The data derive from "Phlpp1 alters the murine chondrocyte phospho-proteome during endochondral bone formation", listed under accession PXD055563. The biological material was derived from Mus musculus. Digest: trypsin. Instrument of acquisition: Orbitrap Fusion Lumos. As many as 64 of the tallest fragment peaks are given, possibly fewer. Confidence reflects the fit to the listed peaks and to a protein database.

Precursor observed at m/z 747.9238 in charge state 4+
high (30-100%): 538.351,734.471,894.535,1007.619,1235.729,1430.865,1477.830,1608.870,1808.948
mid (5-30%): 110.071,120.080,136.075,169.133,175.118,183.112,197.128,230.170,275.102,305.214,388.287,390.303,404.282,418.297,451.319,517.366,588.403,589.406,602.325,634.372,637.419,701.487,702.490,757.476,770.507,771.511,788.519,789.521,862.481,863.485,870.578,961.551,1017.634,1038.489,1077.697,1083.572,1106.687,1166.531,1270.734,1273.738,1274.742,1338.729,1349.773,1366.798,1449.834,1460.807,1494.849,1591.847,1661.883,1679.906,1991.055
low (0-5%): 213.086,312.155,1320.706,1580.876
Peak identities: 451.319: y1, 538.351: y2, 637.419: y3, 734.471: y4, 418.297: b1, 757.476: b4, 894.535: b5, 1007.619: b6, 1106.687: b7, 1235.729: b8, 1349.773: b9, 1477.830: b10, 1608.870: b11, 1679.906: b12, 1808.948: b13, 1460.807: b10-NH3, 1591.847: b11-NH3, 1661.883: b12-H2O, 1991.055: b15-H2O, 390.303: a1, 1449.834: a10, 1580.876: a11, 169.133: internal VP-CO, 197.128: internal VP, 110.071: Imm-H, 120.080: Imm-F, 305.214: intact tag
Putative IDs:
- [TMTpro]-LPLEHLVENQMAEVTFVPVSK[TMTpro], probability 0.99
Modifications: a TMTpro tag on the N-terminus and a TMTpro tag on K21; Formula: C124[13C]14H224N28[15N]4O38S; Calculated monoisotopic mass: 2987.6651 Da; Precursor mass error: +0.3 ppm; Explained intensity: 62%; Cleavages seen: 15 of 20; Measured neutral mass: 2987.666 Da